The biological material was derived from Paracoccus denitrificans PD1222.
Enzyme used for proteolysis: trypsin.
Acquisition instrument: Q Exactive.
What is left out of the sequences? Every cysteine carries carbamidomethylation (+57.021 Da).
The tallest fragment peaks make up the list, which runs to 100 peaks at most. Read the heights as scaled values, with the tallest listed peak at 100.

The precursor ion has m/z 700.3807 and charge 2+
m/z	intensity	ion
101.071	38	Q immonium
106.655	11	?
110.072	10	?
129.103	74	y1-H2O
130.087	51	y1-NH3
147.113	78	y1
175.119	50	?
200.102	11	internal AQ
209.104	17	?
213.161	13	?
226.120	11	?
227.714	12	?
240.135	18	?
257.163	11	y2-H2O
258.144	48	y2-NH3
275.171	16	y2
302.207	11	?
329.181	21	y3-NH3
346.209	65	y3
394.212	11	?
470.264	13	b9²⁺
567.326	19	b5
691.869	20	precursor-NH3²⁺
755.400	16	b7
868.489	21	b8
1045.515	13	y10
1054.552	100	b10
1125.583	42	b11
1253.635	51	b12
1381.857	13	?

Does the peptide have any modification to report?
No, nothing to report.

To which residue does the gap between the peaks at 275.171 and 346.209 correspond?
The step is 71.038; alanine (A) has residue mass 71.037 and matches it.

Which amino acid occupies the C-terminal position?
Lysine, K.

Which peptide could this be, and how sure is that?
VVRPDTSLADAQK
ID confidence: 99%
Lower-ranked matches: none close

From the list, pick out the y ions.
y1, y2, y3 and y10.

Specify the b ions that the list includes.
b5, b7, b8, b9, b10, b11 and b12.

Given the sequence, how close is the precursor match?
theoretical_mz=700.3806; error=+0.1 ppm.